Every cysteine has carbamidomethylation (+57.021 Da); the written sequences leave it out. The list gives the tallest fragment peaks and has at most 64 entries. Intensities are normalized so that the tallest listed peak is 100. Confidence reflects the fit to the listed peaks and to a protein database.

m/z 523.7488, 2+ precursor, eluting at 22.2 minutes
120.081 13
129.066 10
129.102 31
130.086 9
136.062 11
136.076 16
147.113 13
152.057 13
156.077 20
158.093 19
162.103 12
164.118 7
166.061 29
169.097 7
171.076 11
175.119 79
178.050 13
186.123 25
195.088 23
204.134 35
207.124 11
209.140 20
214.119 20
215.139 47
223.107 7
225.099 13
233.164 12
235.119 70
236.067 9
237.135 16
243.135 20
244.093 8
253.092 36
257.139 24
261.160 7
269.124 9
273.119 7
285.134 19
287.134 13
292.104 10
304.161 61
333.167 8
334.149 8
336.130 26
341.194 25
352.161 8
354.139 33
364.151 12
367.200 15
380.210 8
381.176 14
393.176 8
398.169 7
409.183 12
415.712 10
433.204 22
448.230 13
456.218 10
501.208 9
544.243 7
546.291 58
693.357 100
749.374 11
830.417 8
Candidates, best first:
1) TDHFIEER (prob. 0.99)
Mods: none | Calculated monoisotopic mass: 1045.4829 Da | Intensity explained: 36% | Bonds covered: 6 of 7 | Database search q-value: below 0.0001 | Protein: ADP-L-glycero-D-manno-heptose-6-epimerase (hldD, B4F132) | Protein positions: 124-131 | Protein's organism: Proteus mirabilis | Measured neutral mass: 1045.483 Da
Annotated peaks:
120.081 13 immonium F
129.066 10 none
129.102 31 none
130.086 9 none
136.062 11 none
136.076 16 none
147.113 13 none
152.057 13 none
156.077 20 none
158.093 19 y1-NH3
162.103 12 none
164.118 7 none
166.061 29 none
169.097 7 none
171.076 11 none
175.119 79 y1
178.050 13 none
186.123 25 none
195.088 23 none
204.134 35 none
207.124 11 none
209.140 20 none
214.119 20 none
215.139 47 none
223.107 7 none
225.099 13 none
233.164 12 none
235.119 70 none
236.067 9 none
237.135 16 none
243.135 20 none
244.093 8 none
253.092 36 none
257.139 24 none
261.160 7 none
269.124 9 none
273.119 7 none
285.134 19 none
287.134 13 y2-NH3
292.104 10 none
304.161 61 y2
333.167 8 none
334.149 8 none
336.130 26 b3-H2O
341.194 25 none
352.161 8 none
354.139 33 b3
364.151 12 none
367.200 15 none
380.210 8 none
381.176 14 none
393.176 8 none
398.169 7 none
409.183 12 none
415.712 10 y6++
433.204 22 y3
448.230 13 none
456.218 10 none
501.208 9 b4
544.243 7 none
546.291 58 y4
693.357 100 y5
749.374 11 none
830.417 8 y6

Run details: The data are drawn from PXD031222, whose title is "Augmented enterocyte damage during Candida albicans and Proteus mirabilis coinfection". Species in the dataset: Candida albicans and Proteus mirabilis HI4320. The sample: strain: HI4320; medium: KBM cell culture medium; treatment: none (unconditioned medium); time: 5 h. Digestion was done with trypsin. Data were collected on Q Exactive HF.